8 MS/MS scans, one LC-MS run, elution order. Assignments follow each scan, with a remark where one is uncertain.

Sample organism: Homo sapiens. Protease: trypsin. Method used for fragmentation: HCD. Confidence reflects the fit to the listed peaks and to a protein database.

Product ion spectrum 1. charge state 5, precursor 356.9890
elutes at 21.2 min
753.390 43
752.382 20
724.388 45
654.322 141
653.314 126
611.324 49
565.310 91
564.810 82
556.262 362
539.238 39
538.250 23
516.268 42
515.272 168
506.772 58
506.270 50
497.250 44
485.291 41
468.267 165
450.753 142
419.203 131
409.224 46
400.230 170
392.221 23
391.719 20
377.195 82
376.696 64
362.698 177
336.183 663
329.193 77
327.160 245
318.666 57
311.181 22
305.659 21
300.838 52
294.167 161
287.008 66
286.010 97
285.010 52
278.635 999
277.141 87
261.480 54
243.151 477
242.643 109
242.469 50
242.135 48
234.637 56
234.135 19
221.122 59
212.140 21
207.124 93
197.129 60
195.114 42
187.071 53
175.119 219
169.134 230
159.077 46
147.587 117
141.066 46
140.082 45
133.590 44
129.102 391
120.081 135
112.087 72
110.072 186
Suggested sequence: HRFDPVETKGEGPRR, 99%
Formula: C76H121N27O23; Precursor error: -2.4 ppm; Share of listed intensity explained: 75%; Precursor neutral mass: 1779.909 Da; Residues whose order the peaks leave open: H1-R2, G10-E11, G12-R14
Annotation: 175.119 y1; 485.291 y4; 243.151 y4^2; 336.183 y6^2; 400.230 y7^2; 450.753 y8^2; 300.838 y8^3; 515.272 y9^2; 564.810 y10^2; 409.224 y11^3; 294.167 b2; 147.587 b2^2; 221.122 b3^2; 556.262 b4; 278.635 b4^2; 653.314 b5; 327.160 b5^2; 752.382 b6; 376.696 b6^2; 468.267 y4-NH3; 234.637 y4-NH3^2; 391.719 y7-NH3^2; 506.270 y9-H2O^2; 277.141 b2-NH3; 538.250 b4-H2O; 539.238 b4-NH3; 724.388 a6; 159.077 GE-CO internal; 169.134 PV-CO internal; 187.071 GE internal; 197.129 PV internal; 311.181 GPR internal; 419.203 RFD internal; 110.072 imm. H; 112.087 imm. R-NH3; 120.081 imm. F; 506.772 y9-H2O^2 iso1; 565.310 y10^2 iso1

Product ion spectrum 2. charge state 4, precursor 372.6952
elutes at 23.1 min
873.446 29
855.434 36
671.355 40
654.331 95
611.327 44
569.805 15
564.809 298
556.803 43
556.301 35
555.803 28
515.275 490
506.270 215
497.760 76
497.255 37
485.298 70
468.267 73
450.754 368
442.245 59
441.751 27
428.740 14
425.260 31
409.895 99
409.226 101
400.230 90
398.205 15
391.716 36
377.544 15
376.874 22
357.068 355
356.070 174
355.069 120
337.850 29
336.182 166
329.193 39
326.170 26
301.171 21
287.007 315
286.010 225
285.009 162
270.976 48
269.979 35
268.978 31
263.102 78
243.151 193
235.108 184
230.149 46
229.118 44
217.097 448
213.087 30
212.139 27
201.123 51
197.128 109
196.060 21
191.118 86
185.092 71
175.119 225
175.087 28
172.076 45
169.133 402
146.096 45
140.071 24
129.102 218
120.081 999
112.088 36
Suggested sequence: FDPVETKGEGPRR, 99%
Formula: C64H102N20O21; Precursor error: -0.8 ppm; Share of listed intensity explained: 62%; Precursor neutral mass: 1486.752 Da; Residues whose order the peaks leave open: F1-D2, G8-E9, G10-R12
Annotation: 175.119 y1; 485.298 y4; 243.151 y4^2; 671.355 y6; 336.182 y6^2; 400.230 y7^2; 450.754 y8^2; 515.275 y9^2; 564.809 y10^2; 376.874 y10^3; 409.226 y11^3; 263.102 b2; 468.267 y4-NH3; 654.331 y6-NH3; 391.716 y7-NH3^2; 441.751 y8-H2O^2; 442.245 y8-NH3^2; 506.270 y9-H2O^2; 555.803 y10-H2O^2; 556.301 y10-NH3^2; 235.108 a2; 169.133 PV-CO internal; 185.092 DP-CO internal; 197.128 PV internal; 201.123 VE-CO internal; 212.139 TK-H2O internal; 213.087 DP internal; 229.118 VE internal; 230.149 TK internal; 326.170 PVE internal; 112.088 imm. R-NH3; 120.081 imm. F; 556.803 y10-NH3^2 iso1

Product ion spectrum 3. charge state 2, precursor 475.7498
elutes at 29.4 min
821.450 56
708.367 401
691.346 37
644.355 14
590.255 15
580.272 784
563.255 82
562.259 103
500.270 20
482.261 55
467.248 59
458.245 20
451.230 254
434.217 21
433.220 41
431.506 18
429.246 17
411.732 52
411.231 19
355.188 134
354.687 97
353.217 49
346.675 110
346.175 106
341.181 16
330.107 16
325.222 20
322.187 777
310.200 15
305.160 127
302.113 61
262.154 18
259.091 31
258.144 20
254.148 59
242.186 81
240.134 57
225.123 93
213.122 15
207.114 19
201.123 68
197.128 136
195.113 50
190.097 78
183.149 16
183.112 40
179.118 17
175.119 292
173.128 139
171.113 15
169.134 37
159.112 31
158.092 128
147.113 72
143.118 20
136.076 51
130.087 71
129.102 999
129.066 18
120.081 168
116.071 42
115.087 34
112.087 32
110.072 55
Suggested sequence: [Acetyl]-SLKEEFR, 99%
Formula: C42H67N11O14; Precursor error: -1.9 ppm; Share of listed intensity explained: 58%; Precursor neutral mass: 949.485 Da; Residues whose order the peaks leave open: none
Annotation: 175.119 y1; 322.187 y2; 451.230 y3; 580.272 y4; 708.367 y5; 354.687 y5^2; 821.450 y6; 411.231 y6^2; 500.270 b4; 158.092 y1-NH3; 305.160 y2-NH3; 433.220 y3-H2O; 562.259 y4-H2O; 691.346 y5-NH3; 346.175 y5-NH3^2; 225.123 b2-H2O; 353.217 b3-H2O; 482.261 b4-H2O; 240.134 KE-H2O internal; 242.186 LK internal; 258.144 KE internal; 259.091 EE internal; 112.087 imm. R-NH3; 120.081 imm. F

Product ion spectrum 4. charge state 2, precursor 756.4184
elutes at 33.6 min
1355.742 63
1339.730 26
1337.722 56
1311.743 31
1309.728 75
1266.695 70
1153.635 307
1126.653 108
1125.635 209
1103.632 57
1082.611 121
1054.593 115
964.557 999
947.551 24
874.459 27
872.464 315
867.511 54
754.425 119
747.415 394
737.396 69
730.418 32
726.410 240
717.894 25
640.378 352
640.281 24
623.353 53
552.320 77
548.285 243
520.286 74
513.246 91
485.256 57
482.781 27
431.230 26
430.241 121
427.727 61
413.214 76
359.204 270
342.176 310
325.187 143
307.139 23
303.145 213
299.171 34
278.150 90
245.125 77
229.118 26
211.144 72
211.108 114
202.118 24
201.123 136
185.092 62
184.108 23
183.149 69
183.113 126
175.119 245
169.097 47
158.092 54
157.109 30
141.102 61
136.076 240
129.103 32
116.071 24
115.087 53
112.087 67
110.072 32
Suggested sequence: [Acetyl]-SVYRPLNPLAPSR, 99%
Formula: C68H110N20O19; Precursor error: -2.2 ppm; Share of listed intensity explained: 78%; Precursor neutral mass: 1510.822 Da; Residues whose order the peaks leave open: S1-V2, Y3-R4, P11-S12
Annotation: 175.119 y1; 359.204 y3; 430.241 y4; 640.378 y6; 754.425 y7; 867.511 y8; 964.557 y9; 482.781 y9^2; 229.118 b2; 548.285 b4; 872.464 b7; 485.256 b8^2; 1153.635 b10; 1337.722 b12; 157.109 y1-H2O; 158.092 y1-NH3; 245.125 y2-NH3; 342.176 y3-NH3; 413.214 y4-NH3; 623.353 y6-NH3; 737.396 y7-NH3; 1103.632 y10-NH3; 552.320 y10-NH3^2; 1266.695 y11-NH3; 211.108 b2-H2O; 427.727 b7-H2O^2; 201.123 a2; 520.286 a4; 1125.635 a10; 1309.728 a12; 747.415 parent-H2O^2; 141.102 AP-CO internal; 169.097 AP internal; 183.149 PL-CO internal; 185.092 PS internal; 211.144 PL internal; 325.187 PLN internal; 112.087 imm. R-NH3; 136.076 imm. Y

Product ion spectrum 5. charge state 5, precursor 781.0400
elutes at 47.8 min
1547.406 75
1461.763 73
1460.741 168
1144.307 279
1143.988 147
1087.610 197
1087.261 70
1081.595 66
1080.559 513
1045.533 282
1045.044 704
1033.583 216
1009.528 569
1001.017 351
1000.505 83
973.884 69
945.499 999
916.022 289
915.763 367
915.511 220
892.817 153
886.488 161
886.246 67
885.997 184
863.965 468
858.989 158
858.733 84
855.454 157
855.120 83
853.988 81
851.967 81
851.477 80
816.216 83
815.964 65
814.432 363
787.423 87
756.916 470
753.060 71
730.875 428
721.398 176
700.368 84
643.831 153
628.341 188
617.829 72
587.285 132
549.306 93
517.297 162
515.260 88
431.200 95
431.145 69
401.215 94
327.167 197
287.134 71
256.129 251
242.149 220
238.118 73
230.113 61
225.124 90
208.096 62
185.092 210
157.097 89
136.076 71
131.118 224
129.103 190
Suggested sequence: LQTQGLGTALKILFSEKEIQKLPENSPSKGFQLTR at M+1, 90%
Formula: C175H291N47O53; Share of listed intensity explained: 21%; Precursor neutral mass: 3900.164 Da (M+1 peak); Residues whose order the peaks leave open: L1-Q2, T3-Q4, G5-L6, G7-I12, F14-I19, P23-E24, N25-S26, P27-K29, G30-R35
Annotation: 721.398 y6; 1033.583 y9; 517.297 y9^2; 617.829 y11^2; 1460.741 y13; 730.875 y13^2; 787.423 y14^2; 851.477 y15^2; 915.511 y16^2; 855.120 y22^3; 892.817 y23^3; 1087.261 y29^3; 1143.988 y31^3; 242.149 b2; 225.124 b2-NH3; 855.454 y22^3 iso1

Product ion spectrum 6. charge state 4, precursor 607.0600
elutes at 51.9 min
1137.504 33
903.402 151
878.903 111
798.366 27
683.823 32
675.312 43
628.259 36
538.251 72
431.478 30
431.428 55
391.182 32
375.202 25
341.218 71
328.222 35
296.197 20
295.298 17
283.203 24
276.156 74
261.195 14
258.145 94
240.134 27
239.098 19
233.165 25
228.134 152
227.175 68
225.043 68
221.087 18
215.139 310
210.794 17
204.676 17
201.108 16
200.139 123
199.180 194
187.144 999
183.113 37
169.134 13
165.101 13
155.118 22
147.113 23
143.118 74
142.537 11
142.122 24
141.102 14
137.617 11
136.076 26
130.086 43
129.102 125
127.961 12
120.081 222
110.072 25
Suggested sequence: TLLLNIFQDTKSFPMHFDEK at M+1, 60%; TLLLN[Deamidated]IFQDTKSFPMHFDEK, 30%
A deamidated peptide is hard to tell from a heavier isotope of the unmodified one.
Precursor neutral mass: 2424.211 Da (M+1 peak)
Annotation, assuming the first: 147.113 y1; 276.156 y2; 391.182 y3; 538.251 y4; 675.312 y5; 903.402 y7; 1137.504 y9; 683.823 y11^2; 878.903 y14^2; 215.139 b2; 328.222 b3; 129.102 y1-H2O; 130.086 y1-NH3; 258.145 y2-H2O; 187.144 a2; 199.180 LL-CO internal; 200.139 LN-CO internal; 227.175 LL internal; 228.134 LN internal; 341.218 LLN internal; 375.202 NIF internal; 628.259 PMHFD internal; 110.072 imm. H; 120.081 imm. F

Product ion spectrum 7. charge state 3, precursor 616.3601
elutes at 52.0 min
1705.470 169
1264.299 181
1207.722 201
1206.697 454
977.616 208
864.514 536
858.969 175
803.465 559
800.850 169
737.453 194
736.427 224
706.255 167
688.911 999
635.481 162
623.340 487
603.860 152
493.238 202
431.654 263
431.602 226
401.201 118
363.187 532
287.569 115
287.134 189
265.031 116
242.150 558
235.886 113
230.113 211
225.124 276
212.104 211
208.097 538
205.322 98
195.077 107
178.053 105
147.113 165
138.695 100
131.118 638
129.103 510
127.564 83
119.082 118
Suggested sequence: LQTQGLGTALKILFSEK, 99%
Formula: C84H143N21O25; Precursor error: +1.1 ppm; Share of listed intensity explained: 64%; Precursor neutral mass: 1846.058 Da; Residues whose order the peaks leave open: L1-Q2, T3-Q4, G5-L6, G7-A9, L13-F14, S15-E16
Annotation: 147.113 y1; 363.187 y3; 623.340 y5; 736.427 y6; 864.514 y7; 977.616 y8; 1206.697 y11; 603.860 y11^2; 688.911 y13^2; 803.465 y15^2; 242.150 b2; 129.103 y1-H2O; 493.238 y4-NH3; 858.969 y16-NH3^2; 225.124 b2-NH3; 1207.722 b12-NH3; 212.104 QT-H2O internal; 230.113 QT internal; 287.134 TQG internal

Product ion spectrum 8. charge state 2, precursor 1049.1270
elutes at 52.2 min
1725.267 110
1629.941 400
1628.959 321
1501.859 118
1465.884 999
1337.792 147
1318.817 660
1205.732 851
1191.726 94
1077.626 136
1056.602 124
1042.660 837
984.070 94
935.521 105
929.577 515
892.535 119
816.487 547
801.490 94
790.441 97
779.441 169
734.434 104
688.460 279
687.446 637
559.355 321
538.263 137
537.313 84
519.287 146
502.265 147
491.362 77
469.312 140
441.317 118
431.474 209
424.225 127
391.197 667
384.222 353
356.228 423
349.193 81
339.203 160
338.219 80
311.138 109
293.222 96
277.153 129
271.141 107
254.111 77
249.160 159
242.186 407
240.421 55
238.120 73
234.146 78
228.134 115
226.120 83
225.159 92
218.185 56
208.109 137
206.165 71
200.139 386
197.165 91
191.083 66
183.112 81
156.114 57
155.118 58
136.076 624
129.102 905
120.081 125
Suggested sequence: LKNLYFLYLIELRALSK, 99%
Formula: C102H165N23O24; Precursor error: -0.2 ppm; Share of listed intensity explained: 72%; Precursor neutral mass: 2096.239 Da; Residues whose order the peaks leave open: L1-K2, L12-L15, S16-K17
Annotation: 234.146 y2; 687.446 y6; 816.487 y7; 929.577 y8; 1042.660 y9; 1205.732 y10; 1318.817 y11; 1465.884 y12; 1628.959 y13; 242.186 b2; 356.228 b3; 469.312 b4; 779.441 b6; 892.535 b7; 129.102 y1-H2O; 984.070 y16-NH3^2; 225.159 b2-NH3; 338.219 b3-H2O; 339.203 b3-NH3; 519.287 b8-H2O^2; 441.317 a4; 200.139 NL-CO internal; 228.134 NL internal; 249.160 LY-CO internal; 277.153 LY internal; 311.138 YF internal; 391.197 NLY internal; 424.225 LYF internal; 538.263 NLYF internal; 120.081 imm. F; 136.076 imm. Y